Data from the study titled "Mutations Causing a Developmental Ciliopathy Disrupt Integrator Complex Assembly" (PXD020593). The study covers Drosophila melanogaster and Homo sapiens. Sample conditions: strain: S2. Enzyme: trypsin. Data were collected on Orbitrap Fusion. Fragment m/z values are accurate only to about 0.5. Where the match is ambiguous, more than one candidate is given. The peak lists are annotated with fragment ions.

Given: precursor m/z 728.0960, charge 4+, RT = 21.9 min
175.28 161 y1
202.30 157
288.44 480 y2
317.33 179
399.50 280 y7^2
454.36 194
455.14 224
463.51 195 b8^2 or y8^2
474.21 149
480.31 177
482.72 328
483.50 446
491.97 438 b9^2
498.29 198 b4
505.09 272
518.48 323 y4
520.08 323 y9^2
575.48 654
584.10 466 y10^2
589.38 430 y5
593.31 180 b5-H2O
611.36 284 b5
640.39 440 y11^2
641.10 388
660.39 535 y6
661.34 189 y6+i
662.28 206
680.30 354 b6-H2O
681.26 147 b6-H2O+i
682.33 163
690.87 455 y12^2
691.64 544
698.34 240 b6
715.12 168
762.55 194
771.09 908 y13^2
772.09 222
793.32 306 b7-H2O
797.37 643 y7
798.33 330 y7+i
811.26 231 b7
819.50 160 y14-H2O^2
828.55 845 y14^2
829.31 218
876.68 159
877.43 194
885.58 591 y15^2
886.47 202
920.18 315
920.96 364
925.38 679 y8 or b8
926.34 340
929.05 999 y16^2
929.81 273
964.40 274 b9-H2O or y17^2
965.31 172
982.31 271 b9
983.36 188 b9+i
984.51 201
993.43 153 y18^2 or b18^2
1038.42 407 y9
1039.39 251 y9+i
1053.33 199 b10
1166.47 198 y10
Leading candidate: EC[+57.0215]AHLSLNGASNDC[+57.0215]TLQLQHAATELR
Probability: 99%
PTMs: carbamidomethylation on C2 and carbamidomethylation on C14
Theoretical neutral mass: 2908.3556 Da
Mass error: -0.2 ppm
Share of listed intensity explained: 66%
Protein: Integrator complex subunit 14 (IntS14, Q9VPY0)
Neutral mass: 2908.355 Da
Residues whose order the peaks leave open: E1-H4, N8-G9, L18-Q19, T23-E24